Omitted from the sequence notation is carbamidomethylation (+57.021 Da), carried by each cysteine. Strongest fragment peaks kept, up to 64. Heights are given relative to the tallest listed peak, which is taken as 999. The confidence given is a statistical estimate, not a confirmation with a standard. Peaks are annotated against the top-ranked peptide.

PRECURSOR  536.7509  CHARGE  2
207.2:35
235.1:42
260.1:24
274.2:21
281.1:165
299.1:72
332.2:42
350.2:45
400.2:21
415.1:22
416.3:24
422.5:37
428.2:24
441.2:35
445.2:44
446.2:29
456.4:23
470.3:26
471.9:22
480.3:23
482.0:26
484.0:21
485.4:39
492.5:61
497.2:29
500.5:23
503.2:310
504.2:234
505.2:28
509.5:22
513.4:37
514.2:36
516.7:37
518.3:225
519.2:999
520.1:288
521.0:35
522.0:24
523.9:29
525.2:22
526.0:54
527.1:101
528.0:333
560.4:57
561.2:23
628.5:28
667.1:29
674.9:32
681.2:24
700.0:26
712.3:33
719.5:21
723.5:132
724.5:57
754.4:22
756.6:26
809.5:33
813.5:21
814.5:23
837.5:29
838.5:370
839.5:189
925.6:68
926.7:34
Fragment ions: y5 (560.4) | y5^2 (281.1) | y6 +Y (723.5) | y7 +D (838.5) | y8 +S (925.6) | b2 +FS (235.1) | b3 +D (350.2) | b4 +Y (513.4) | b5 +D (628.5) | b7 +AN (813.5) | b3-H2O (332.2) | a2 (207.2) | p-H2O^2 (528.0) | y6 13C (724.5) | y7 13C (839.5)
First choice: FSDYDANLK
Confidence in the match: firm
Next best: none found
PTMs: none
Formula: C48H69N11O17
Precursor mass error: -0.0 ppm
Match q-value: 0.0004

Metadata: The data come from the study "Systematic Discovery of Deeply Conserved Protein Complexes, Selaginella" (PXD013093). The origin of the sample is Selaginella moellendorffii. Recorded for this sample: run type: fraction series; material: green tissue; extract: native protein extract, size exclusion chromatography; fraction: SEC fraction 33. The proteins had been digested by trypsin. Run on Orbitrap Fusion Lumos. Expect fragment mass errors of up to 0.5 m/z.